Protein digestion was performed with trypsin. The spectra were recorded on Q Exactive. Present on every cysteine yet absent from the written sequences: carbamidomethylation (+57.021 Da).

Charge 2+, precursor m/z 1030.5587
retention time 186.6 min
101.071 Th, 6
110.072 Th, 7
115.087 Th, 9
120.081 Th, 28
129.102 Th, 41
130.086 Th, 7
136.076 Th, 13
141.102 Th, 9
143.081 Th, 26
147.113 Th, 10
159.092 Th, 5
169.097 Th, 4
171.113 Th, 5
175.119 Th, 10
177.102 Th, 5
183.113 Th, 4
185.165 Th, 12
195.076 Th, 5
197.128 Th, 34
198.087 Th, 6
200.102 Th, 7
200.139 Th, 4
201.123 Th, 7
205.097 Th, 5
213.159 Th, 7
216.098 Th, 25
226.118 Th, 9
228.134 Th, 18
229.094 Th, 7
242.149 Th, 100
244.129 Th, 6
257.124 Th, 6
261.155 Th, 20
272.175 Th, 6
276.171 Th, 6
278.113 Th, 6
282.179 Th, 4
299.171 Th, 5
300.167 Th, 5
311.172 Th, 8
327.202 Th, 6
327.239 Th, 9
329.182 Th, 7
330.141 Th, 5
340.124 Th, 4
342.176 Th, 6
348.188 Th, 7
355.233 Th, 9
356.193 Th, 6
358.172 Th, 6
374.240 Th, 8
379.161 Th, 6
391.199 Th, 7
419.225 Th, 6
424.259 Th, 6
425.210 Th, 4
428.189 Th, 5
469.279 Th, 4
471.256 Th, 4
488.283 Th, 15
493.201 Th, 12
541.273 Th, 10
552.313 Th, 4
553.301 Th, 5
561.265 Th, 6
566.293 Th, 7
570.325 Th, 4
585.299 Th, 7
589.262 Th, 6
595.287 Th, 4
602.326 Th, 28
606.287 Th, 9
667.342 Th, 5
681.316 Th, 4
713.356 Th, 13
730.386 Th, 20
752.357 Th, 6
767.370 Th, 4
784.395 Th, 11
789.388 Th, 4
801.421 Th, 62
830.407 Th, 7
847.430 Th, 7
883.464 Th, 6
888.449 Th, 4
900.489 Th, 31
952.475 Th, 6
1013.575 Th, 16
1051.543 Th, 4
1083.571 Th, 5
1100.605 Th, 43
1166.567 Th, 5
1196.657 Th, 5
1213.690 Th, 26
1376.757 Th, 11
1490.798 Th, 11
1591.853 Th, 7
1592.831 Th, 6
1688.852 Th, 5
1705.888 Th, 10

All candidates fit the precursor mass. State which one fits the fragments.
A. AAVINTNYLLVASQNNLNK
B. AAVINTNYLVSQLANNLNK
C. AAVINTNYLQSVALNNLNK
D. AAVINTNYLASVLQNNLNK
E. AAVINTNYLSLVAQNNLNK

Choice E (AAVINTNYLSLVAQNNLNK).

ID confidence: 99%
Assignments: imm(Q) (101.071); a2 (115.087); y1-H2O (129.102); y1-NH3 (130.086); imm(Y) (136.076); b2 (143.081); y1 (147.113); int AV (171.113); int LS-H2O (183.113); int VI-CO (185.165); int NT-H2O (198.087); int AQ (200.102); int IN-CO (200.139); int LS (201.123); int VI (213.159); int NT (216.098); int IN (228.134); int NN (229.094); b3 (242.149); y2-NH3 (244.129); y2 (261.155); int NY (278.113); int VAQ (299.171); int INT-H2O (311.172); int VIN (327.202); a4 (327.239); int INT (329.182); int NTN (330.141); int NNL (342.176); b4 (355.233); y3 (374.240); int TNY (379.161); int NYL (391.199); int AQNN (428.189); b5 (469.279); y4-NH3 (471.256); y4 (488.283); int NTNY (493.201); b6-H2O (552.313); b6-NH3 (553.301); b6 (570.325); y5-NH3 (585.299); y5 (602.326); b7-NH3 (667.342); y6-NH3 (713.356); y6 (730.386); y7-NH3 (784.395); y7 (801.421); b8-NH3 (830.407); b8 (847.430); y8-NH3 (883.464); y8 (900.489); y9 (1013.575); y10-NH3 (1083.571); y10 (1100.605); y11-NH3 (1196.657); y11 (1213.690); y12 (1376.757); y13 (1490.798); y14 (1591.853); y15-NH3 (1688.852); y15 (1705.888)